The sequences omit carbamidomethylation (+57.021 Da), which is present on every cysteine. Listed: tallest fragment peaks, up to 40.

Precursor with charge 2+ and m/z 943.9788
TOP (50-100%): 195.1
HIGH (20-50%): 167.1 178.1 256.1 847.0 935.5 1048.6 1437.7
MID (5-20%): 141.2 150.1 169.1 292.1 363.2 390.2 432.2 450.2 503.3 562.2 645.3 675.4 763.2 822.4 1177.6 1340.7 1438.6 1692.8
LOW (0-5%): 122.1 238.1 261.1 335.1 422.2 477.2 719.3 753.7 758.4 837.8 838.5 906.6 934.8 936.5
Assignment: GHPASPYEIIFLRDSQG
Confidence in the match: secure, 99%
Modified residues: none
Elemental formula: C85H127N23O26
Mass error: +5.7 ppm
Share of listed intensity explained: 80%
Precursor neutral mass: 1885.943 Da
Assignments: 562.2: y5, 675.4: y6, 822.4: y7, 935.5: y8, 1048.6: y9, 1177.6: y10, 1340.7: y11, 1437.7: y12, 719.3: y12(2+), 763.2: y13(2+), 1692.8: y15, 847.0: y15(2+), 195.1: b2, 292.1: b3, 363.2: b4, 450.2: b5, 837.8: y15-H2O(2+), 178.1: b2-NH3, 432.2: b5-H2O, 167.1: a2, 335.1: a4, 422.2: a5, 936.5: y8 M+1, 1438.6: y12 M+1

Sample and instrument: Origin (species): Sus scrofa domesticus. The sample: strain: Duroc; material: seminal plasma extracellular vesicles; method: nano-LC C18, Orbitrap Fusion Lumos, positive mode, data-dependent acquisition. Enzyme used for proteolysis: trypsin. How were the ions fragmented? By HCD. Low-resolution MS/MS; allow 0.5 m/z on fragment masses.